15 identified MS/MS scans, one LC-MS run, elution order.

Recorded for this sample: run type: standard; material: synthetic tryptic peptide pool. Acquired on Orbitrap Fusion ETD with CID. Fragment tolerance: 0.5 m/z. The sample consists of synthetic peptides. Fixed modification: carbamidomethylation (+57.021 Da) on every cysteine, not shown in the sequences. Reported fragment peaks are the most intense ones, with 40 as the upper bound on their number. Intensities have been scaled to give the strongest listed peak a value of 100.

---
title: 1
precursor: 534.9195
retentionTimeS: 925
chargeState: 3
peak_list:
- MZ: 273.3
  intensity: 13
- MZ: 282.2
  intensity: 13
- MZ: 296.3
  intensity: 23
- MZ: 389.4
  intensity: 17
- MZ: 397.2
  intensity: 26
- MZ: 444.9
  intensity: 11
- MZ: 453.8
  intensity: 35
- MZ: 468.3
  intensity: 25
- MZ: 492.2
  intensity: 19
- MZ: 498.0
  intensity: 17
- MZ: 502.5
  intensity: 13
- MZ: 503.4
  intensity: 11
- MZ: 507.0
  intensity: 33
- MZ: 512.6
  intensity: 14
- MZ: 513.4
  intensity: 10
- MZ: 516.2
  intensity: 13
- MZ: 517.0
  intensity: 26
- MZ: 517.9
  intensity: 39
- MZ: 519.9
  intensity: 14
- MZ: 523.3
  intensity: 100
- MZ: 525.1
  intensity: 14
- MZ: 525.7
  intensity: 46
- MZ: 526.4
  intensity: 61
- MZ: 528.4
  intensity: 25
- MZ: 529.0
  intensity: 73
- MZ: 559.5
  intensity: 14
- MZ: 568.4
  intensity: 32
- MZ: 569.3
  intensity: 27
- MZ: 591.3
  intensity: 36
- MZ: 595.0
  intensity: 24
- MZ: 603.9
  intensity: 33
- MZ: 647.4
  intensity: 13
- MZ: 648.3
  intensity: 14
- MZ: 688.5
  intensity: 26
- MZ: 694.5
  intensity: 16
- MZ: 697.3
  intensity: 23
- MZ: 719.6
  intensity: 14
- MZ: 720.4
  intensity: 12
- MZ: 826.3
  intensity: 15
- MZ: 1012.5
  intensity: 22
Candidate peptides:
1. RSM(+15.99)TVGEEQTASYK: almost certain
Error: +0.7 ppm
Explained intensity: 54%
Ion assignments:
  529.0 precursor-H2O(3+)
  517.9 b9(2+)
  591.3 b5
  453.8 b8(2+)
  507.0 y9(2+)
  603.9 b11(2+)
  568.4 b10(2+)
  569.3 y5
  397.2 y3
  468.3 y4
  595.0 b11-H2O(2+)
  697.3 y6
  296.3 b5(2+)
  1012.5 y9
  492.2 b4
  389.4 b7(2+)
  826.3 y7
  648.3 b6
  647.4 b12(2+)
  444.9 b8-H2O(2+)

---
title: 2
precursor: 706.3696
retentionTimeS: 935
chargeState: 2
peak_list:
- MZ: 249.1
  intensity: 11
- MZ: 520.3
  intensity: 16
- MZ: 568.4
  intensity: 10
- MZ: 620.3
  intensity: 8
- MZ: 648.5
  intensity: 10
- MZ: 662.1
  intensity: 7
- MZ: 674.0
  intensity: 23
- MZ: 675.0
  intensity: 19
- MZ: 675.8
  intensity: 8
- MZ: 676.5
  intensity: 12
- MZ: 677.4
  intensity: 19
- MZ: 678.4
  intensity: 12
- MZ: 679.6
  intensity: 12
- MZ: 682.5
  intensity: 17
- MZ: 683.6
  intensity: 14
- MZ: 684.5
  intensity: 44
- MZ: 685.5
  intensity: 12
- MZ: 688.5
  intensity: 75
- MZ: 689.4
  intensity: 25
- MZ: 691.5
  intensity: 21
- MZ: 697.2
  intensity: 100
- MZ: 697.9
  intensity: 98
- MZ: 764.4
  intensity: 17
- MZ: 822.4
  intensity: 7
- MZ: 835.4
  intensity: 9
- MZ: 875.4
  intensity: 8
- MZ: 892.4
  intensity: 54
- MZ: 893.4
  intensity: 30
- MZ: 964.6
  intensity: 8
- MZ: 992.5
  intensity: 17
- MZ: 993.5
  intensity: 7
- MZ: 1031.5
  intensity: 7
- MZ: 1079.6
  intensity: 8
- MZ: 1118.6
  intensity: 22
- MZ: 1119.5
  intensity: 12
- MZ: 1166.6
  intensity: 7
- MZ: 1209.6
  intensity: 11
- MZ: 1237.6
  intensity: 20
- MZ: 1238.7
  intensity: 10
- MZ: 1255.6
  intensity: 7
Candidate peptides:
1. YLSRGASGTVSSAR: almost certain
Error: +2.2 ppm
Explained intensity: 46%
Ion assignments:
  697.2 precursor-H2O(2+)
  892.4 y10
  1118.6 y12-NH3
  1237.6 b13
  677.4 y7
  764.4 y8
  992.5 b10
  520.3 b4
  1119.5 y12-NH3 iso1
  1209.6 a13
  249.1 a2
  1238.7 b13 iso1
  648.5 b6
  568.4 y12(2+)
  835.4 y9
  620.3 y6
  964.6 a10
  1079.6 b11
  1166.6 b12
  1031.5 y11-NH3
  993.5 b10 iso1

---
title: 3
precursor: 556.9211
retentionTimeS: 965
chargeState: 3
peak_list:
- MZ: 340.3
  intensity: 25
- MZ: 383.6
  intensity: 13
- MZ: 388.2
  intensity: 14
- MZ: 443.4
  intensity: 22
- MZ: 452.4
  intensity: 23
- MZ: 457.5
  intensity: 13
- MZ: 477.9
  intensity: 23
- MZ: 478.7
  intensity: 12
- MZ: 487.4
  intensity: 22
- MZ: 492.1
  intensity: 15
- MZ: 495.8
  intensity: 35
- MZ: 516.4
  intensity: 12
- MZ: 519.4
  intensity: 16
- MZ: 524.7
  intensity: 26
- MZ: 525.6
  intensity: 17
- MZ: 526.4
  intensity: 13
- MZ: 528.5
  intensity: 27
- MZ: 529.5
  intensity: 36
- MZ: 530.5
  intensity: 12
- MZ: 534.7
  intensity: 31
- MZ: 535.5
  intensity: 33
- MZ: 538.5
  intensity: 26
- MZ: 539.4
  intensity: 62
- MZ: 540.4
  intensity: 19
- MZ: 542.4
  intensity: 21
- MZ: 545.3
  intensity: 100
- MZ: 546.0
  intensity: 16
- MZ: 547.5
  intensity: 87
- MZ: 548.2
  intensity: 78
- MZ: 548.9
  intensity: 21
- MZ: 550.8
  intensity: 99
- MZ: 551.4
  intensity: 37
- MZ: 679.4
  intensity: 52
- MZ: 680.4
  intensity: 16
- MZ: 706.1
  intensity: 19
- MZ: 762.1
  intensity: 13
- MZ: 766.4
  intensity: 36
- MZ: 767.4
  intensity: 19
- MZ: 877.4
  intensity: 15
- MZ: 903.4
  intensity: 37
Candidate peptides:
1. KMEGQNSQSPQCFK: highly likely
Error: +1.1 ppm
Explained intensity: 31%
Ion assignments:
  548.2 y9(2+)
  679.4 y5
  903.4 b8
  766.4 y6
  495.8 b9(2+)
  340.3 y5(2+)
  452.4 b8(2+)
  443.4 b8-H2O(2+)
  767.4 y6 iso1
  680.4 y5 iso1
  388.2 b7(2+)
  762.1 b13(2+) or y13-H2O(2+)

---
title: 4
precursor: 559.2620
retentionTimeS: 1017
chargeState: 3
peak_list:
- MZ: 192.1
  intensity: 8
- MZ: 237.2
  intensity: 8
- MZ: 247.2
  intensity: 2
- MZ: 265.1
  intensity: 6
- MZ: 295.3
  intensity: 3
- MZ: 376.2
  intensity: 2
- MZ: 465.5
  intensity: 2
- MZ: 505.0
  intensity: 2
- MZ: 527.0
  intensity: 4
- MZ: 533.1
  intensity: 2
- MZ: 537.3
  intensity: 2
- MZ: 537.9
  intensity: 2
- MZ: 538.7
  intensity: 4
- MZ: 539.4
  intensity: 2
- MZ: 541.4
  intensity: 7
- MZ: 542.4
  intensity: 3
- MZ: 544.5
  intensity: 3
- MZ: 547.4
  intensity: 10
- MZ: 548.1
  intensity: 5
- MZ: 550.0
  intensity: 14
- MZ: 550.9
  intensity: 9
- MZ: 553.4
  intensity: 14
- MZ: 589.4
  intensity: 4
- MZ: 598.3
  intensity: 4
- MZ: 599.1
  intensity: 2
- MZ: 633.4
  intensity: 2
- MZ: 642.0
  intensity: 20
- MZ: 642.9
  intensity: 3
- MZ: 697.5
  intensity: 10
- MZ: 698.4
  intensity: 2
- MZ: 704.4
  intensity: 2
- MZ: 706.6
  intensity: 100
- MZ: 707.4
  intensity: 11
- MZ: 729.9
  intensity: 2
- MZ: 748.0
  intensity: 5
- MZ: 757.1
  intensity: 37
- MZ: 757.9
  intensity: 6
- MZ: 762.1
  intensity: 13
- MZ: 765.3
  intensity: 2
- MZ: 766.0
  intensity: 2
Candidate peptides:
1. YTESARYTDAHYAK: almost certain
Error: +0.2 ppm
Explained intensity: 61%
Ion assignments:
  706.6 y12(2+)
  757.1 y13(2+)
  642.0 y11(2+)
  553.4 precursor-H2O(3+)
  697.5 y12-H2O(2+)
  237.2 a2
  265.1 b2
  598.3 y10(2+)
  765.3 b13(2+)
  704.4 y6
  376.2 b3-H2O
  247.2 b2-H2O
  729.9 b12(2+)

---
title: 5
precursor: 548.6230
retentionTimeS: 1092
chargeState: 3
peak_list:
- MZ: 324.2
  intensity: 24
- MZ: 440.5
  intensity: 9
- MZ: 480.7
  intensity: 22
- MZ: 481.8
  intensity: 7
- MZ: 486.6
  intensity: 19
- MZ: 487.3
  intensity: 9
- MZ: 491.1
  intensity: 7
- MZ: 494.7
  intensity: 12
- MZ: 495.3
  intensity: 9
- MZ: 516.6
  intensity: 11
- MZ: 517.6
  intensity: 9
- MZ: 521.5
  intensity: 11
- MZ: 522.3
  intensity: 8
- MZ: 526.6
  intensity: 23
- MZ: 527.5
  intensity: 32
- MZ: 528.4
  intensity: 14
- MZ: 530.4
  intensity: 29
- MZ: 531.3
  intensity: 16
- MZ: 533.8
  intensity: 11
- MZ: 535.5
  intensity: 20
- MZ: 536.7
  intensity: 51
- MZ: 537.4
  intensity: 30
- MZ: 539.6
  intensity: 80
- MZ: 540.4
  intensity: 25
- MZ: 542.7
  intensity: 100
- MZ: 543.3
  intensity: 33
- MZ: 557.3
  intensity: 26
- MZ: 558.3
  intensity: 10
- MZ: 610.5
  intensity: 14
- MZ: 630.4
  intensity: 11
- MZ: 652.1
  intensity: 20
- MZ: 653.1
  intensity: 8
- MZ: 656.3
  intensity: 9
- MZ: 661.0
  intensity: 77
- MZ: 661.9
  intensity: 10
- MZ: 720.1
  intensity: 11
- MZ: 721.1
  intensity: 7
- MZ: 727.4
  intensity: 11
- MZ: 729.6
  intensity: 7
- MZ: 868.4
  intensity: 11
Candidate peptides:
1. WHTGNRHVVPGVER: highly likely
Error: +1.9 ppm
Explained intensity: 35%
Ion assignments:
  542.7 precursor-H2O(3+)
  661.0 y12(2+)
  557.3 y5
  324.2 b2
  535.5 b9-H2O(2+)
  610.5 y11(2+)
  494.7 b8(2+)
  558.3 y5 iso1
  656.3 y6
  729.6 y13(2+)

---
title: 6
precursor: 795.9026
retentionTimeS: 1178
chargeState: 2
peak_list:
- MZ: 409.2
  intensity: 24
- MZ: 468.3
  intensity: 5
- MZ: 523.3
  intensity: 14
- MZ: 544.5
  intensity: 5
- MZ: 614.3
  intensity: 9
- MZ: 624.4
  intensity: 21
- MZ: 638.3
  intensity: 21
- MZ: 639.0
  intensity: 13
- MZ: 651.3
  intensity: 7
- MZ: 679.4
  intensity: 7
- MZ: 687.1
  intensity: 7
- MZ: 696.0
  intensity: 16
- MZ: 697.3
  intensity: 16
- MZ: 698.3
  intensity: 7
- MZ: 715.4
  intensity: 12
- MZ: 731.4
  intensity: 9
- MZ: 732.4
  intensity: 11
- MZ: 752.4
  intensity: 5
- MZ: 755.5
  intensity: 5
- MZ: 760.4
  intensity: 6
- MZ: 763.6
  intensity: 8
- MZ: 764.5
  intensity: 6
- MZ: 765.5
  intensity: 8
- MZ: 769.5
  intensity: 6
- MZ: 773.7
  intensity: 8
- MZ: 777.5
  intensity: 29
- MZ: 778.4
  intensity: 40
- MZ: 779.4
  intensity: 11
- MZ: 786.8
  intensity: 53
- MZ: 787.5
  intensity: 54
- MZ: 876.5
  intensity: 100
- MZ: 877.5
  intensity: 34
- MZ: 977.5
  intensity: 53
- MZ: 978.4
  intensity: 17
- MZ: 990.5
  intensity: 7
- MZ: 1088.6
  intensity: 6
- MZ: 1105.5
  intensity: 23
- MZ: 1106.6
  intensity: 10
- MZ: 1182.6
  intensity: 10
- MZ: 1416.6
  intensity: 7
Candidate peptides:
1. LSDGLQTPQQNPHR: almost certain
Error: -0.2 ppm
Explained intensity: 63%
Ion assignments:
  876.5 y7
  786.8 precursor-H2O(2+)
  977.5 y8
  877.5 y7 iso1
  409.2 y3
  1105.5 y9
  638.3 y11(2+)
  978.4 y8 iso1
  697.3 b7-H2O
  696.0 y12(2+)
  523.3 y4
  715.4 b7
  779.4 y6
  1182.6 b11
  1106.6 y9 iso1
  614.3 b6
  651.3 y5
  1416.6 b13
  1088.6 y9-NH3
  468.3 b5-H2O

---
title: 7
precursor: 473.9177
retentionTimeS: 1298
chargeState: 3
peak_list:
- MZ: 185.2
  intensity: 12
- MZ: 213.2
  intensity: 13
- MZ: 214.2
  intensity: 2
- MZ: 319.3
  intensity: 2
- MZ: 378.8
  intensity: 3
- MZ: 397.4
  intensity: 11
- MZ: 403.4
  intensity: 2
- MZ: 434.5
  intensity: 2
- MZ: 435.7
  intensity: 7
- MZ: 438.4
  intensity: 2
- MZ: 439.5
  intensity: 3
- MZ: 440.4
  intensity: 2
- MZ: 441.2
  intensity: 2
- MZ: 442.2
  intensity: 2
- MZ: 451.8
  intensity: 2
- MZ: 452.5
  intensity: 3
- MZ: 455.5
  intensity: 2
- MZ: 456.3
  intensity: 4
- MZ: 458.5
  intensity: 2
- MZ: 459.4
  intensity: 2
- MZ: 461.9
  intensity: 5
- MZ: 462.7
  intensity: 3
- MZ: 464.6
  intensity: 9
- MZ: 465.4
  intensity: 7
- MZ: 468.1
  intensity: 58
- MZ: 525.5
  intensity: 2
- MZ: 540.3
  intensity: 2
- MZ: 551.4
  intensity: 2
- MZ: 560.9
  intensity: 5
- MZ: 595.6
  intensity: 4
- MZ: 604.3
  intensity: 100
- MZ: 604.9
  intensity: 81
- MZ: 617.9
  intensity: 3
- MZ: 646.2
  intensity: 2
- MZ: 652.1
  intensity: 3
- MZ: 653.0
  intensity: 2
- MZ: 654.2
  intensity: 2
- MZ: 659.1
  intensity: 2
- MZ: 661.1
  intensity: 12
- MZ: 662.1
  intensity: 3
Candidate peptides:
1. VLSAM(+15.99)IRGAADGSR: almost certain
Error: +0.9 ppm
Explained intensity: 56%
Ion assignments:
  604.3 y12(2+)
  468.1 precursor-H2O(3+)
  213.2 b2
  661.1 y13(2+)
  185.2 a2
  397.4 y12-H2O(3+)
  560.9 y11(2+)
  525.5 y10(2+)
  451.8 y9(2+)

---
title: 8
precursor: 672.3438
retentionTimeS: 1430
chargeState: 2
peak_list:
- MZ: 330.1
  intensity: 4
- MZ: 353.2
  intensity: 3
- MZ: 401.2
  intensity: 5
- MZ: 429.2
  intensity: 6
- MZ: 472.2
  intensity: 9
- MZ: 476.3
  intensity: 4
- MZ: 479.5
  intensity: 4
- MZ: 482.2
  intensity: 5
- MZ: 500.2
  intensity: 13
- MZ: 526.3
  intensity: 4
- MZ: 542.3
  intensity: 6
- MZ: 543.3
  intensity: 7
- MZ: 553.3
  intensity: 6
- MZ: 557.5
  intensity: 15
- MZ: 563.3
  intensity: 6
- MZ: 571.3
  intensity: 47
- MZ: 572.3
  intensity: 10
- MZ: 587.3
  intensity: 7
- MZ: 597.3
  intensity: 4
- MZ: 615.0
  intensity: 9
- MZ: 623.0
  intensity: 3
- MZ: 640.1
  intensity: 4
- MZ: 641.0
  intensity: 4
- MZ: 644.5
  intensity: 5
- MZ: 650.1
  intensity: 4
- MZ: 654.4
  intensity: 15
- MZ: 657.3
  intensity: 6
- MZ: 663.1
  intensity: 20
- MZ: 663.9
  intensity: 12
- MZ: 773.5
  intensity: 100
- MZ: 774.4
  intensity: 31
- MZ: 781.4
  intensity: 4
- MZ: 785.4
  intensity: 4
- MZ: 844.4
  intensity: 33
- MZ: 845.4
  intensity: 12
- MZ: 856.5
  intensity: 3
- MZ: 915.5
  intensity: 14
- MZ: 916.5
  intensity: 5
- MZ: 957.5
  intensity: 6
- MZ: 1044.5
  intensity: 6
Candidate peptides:
1. VAEEAAPLSETAR: almost certain
Error: +0.1 ppm
Explained intensity: 77%
Ion assignments:
  773.5 y7
  571.3 b6
  844.4 y8
  774.4 y7 iso1
  663.1 precursor-H2O(2+)
  915.5 y9
  500.2 b5
  845.4 y8 iso1
  572.3 b6 iso1
  472.2 a5
  587.3 y11(2+)
  543.3 a6
  1044.5 y10
  563.3 y5
  553.3 b6-H2O
  429.2 b4
  482.2 b5-H2O
  401.2 a4
  916.5 y9 iso1
  330.1 y3-NH3
  781.4 b8
  476.3 y4
  623.0 y12(2+)

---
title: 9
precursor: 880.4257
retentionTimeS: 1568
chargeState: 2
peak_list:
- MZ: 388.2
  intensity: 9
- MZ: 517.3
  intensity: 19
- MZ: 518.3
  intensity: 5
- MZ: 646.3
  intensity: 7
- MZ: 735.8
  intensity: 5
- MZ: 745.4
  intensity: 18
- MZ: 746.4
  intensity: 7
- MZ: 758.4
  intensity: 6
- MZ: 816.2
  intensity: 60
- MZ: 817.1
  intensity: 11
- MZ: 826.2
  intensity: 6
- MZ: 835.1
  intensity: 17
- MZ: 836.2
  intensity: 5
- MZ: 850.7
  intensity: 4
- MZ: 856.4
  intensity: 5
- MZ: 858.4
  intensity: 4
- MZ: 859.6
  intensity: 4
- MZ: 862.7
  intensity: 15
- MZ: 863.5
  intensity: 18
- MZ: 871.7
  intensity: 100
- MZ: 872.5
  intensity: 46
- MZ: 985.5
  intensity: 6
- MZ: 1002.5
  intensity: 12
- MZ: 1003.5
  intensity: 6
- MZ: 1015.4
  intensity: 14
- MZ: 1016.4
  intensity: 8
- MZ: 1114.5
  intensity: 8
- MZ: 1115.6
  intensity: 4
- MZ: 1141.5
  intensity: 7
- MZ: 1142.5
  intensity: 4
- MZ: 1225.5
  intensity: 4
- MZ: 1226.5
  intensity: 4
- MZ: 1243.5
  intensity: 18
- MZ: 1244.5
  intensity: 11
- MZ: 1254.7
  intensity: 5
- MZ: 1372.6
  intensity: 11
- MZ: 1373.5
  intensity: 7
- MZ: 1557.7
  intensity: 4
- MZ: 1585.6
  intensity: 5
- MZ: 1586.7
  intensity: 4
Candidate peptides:
1. ECAQLRQEVEENVR: almost certain
Error: +2.8 ppm
Explained intensity: 74%
Ion assignments:
  871.7 precursor-H2O(2+)
  816.2 y13(2+)
  517.3 y4
  1243.5 b10
  745.4 y6
  1015.4 b8
  1002.5 y8
  1372.6 b11
  1244.5 b10 iso1
  388.2 y3
  1114.5 b9
  1016.4 b8 iso1
  646.3 y5
  1373.5 b11 iso1
  1141.5 y9-NH3
  746.4 y6 iso1
  1003.5 y8 iso1
  758.4 b6
  985.5 y8-NH3
  856.4 y7-H2O
  1585.6 b13
  518.3 y4 iso1
  1254.7 y10-NH3
  1586.7 b13 iso1
  1115.6 b9 iso1
  1142.5 y9-NH3 iso1
  1225.5 b10-H2O
  858.4 a7
  1557.7 a13

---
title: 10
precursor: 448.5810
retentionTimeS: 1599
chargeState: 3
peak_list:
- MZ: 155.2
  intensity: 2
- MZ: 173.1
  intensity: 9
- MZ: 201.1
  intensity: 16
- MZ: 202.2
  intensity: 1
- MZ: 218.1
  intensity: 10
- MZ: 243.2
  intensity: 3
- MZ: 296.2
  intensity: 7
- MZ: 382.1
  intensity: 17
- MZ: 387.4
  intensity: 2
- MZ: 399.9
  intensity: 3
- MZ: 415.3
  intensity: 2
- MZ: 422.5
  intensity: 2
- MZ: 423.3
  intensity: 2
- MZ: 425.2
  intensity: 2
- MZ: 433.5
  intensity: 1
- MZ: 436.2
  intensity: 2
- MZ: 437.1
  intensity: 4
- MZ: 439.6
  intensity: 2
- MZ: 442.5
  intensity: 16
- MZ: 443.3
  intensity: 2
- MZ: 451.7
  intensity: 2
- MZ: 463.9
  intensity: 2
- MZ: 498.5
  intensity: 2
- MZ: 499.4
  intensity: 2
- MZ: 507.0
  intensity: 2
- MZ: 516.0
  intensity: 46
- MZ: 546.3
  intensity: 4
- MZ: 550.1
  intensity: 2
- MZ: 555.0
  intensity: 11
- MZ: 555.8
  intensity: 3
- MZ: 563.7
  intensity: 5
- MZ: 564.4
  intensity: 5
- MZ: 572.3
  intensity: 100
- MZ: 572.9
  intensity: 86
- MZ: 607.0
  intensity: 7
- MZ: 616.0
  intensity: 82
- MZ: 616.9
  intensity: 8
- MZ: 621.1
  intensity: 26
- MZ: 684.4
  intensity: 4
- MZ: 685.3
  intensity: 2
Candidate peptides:
1. LSLEGAARGAAEAK: almost certain
Error: +0.5 ppm
Explained intensity: 63%
Ion assignments:
  572.3 y12(2+)
  616.0 y13(2+)
  516.0 y11(2+)
  382.1 y12(3+)
  201.1 b2
  555.0 b12-H2O(2+)
  218.1 y2
  173.1 a2
  296.2 b3-H2O
  684.4 y7-H2O
  546.3 y6
  399.9 b8(2+)
  499.4 b11(2+)
  415.3 a4
  387.4 y8(2+)
  463.9 b10(2+)
  685.3 y7-H2O iso1

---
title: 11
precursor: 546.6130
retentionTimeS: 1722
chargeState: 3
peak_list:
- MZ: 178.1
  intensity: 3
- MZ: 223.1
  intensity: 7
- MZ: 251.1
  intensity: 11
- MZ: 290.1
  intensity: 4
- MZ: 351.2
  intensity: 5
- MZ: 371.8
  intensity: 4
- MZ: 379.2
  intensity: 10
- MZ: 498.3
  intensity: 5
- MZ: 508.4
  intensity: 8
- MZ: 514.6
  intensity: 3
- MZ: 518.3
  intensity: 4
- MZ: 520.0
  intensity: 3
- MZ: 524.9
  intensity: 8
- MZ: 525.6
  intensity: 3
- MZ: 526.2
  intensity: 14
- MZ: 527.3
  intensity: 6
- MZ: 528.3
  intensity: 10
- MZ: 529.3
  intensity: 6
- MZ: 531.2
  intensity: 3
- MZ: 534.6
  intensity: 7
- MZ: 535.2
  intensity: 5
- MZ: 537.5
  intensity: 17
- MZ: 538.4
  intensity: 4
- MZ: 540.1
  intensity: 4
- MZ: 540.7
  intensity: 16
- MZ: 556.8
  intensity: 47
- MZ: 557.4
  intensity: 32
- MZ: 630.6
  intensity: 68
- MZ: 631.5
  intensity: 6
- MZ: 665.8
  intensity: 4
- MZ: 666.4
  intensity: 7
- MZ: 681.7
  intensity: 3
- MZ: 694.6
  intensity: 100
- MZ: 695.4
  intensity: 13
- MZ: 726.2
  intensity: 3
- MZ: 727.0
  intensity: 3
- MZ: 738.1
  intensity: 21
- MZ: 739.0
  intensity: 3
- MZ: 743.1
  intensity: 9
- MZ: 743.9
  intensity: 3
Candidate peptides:
1. YSGAFPPQLRAQM(+15.99)R: highly likely
Error: +1.7 ppm
Explained intensity: 62%
Ion assignments:
  694.6 y12(2+)
  630.6 y10(2+)
  556.8 y9(2+)
  738.1 y13(2+)
  540.7 precursor-H2O(3+)
  526.2 b5
  251.1 b2
  379.2 b4
  223.1 a2
  527.3 b5 iso1
  665.8 y11(2+)
  290.1 b3-H2O

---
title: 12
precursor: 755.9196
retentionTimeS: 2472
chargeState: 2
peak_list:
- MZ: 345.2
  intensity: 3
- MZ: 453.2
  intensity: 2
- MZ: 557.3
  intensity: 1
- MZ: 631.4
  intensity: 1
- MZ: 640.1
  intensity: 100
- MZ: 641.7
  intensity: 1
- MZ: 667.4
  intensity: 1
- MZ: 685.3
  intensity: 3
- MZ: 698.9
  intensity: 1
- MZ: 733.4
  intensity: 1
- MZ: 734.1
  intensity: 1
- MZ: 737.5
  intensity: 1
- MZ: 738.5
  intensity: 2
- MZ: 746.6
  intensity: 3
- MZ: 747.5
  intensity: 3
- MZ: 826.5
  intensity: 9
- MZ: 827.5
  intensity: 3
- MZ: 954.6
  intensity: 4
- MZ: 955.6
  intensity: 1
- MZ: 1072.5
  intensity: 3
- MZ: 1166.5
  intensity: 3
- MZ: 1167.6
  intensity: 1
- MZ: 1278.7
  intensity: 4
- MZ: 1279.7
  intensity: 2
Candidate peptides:
1. TMPNLQPISALPTK: highly likely
Error: +1.4 ppm
Explained intensity: 87%
Ion assignments:
  640.1 y12(2+)
  826.5 y8
  1278.7 y12
  954.6 y9
  685.3 b6
  827.5 y8 iso1
  1166.5 b11
  345.2 y3
  1279.7 y12 iso1
  1167.6 b11 iso1
  557.3 b5
  955.6 y9 iso1

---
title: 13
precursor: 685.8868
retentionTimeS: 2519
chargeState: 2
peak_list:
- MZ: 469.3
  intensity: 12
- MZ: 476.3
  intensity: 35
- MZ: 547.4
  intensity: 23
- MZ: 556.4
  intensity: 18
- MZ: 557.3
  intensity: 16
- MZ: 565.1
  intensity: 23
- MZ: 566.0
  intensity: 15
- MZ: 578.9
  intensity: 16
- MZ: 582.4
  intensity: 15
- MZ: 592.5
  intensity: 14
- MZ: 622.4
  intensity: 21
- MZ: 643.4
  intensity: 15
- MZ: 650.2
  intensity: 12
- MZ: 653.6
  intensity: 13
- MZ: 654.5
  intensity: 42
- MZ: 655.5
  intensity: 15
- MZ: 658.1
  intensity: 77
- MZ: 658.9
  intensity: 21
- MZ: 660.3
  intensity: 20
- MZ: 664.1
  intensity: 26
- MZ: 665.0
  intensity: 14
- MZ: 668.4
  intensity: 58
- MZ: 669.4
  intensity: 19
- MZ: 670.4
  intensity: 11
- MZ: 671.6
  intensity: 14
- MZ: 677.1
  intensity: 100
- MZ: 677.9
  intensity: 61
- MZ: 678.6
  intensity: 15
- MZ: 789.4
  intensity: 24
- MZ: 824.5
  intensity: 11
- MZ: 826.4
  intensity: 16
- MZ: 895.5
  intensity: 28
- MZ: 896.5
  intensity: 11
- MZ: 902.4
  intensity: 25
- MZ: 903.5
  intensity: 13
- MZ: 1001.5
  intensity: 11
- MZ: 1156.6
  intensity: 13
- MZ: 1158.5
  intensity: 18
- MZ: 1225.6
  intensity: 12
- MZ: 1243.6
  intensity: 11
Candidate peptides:
1. AGLQVLELAGNASK: almost certain
Error: +1.8 ppm
Explained intensity: 35%
Ion assignments:
  677.1 precursor-H2O(2+)
  476.3 y5
  895.5 b9
  902.4 y9
  789.4 y8
  547.4 y6
  660.3 y7
  582.4 b6
  903.5 y9 iso1
  469.3 b5
  1001.5 y10
  824.5 b8
  896.5 b9 iso1

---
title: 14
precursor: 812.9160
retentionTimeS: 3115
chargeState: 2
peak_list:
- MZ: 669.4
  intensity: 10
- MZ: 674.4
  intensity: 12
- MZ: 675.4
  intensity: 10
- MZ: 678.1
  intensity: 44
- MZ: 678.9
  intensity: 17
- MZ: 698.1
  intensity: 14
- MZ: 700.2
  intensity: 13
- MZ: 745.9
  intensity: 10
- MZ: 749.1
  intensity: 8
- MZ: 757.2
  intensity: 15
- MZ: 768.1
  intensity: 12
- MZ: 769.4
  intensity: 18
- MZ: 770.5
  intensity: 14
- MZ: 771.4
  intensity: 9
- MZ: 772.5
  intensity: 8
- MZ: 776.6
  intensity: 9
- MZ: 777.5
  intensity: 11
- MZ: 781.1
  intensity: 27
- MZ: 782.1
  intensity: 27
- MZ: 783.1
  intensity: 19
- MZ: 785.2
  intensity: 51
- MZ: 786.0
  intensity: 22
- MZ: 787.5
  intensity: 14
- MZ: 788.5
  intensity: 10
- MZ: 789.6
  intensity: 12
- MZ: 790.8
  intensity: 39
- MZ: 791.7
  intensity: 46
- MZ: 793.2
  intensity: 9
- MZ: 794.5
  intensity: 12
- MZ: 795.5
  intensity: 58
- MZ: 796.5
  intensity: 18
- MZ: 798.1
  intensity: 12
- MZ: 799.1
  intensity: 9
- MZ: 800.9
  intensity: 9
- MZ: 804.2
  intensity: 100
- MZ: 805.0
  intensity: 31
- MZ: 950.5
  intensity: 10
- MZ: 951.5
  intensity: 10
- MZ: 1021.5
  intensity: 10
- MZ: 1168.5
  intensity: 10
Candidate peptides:
1. TELLM(+15.99)AYLEADALR: highly likely
Error: -0.2 ppm
Explained intensity: 24%
Ion assignments:
  804.2 precursor-H2O(2+)
  769.4 y7-H2O
  787.5 y7
  698.1 y12(2+)
  674.4 y6
  1021.5 y9
  950.5 y8
  1168.5 y10

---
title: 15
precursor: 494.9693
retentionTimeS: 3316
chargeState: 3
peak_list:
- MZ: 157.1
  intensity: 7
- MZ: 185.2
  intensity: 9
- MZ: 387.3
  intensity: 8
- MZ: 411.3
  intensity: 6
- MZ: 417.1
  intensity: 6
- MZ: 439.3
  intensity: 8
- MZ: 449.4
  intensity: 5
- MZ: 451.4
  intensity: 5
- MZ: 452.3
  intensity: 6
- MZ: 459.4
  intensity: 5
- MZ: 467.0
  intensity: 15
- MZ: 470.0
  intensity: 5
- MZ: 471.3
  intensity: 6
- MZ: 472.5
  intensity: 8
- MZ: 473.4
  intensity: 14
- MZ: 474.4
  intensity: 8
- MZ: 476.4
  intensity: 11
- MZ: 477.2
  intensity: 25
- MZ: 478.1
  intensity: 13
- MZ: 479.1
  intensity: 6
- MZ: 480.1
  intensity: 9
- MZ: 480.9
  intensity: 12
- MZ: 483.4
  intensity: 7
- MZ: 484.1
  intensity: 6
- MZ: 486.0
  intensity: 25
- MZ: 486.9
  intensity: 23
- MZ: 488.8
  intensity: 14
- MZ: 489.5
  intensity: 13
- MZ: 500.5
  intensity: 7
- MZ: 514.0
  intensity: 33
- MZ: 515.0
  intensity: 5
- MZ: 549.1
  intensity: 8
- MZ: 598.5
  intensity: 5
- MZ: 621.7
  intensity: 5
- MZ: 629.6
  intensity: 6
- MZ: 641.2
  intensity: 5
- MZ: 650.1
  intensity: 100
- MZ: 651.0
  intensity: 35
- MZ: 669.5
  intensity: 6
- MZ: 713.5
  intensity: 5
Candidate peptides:
1. AIDLKAELELVLR: almost certain
Error: +2.9 ppm
Explained intensity: 28%
Ion assignments:
  650.1 y11(2+)
  185.2 b2
  387.3 y3
  549.1 b10(2+)
  500.5 y4
  629.6 y5
  598.5 b11(2+)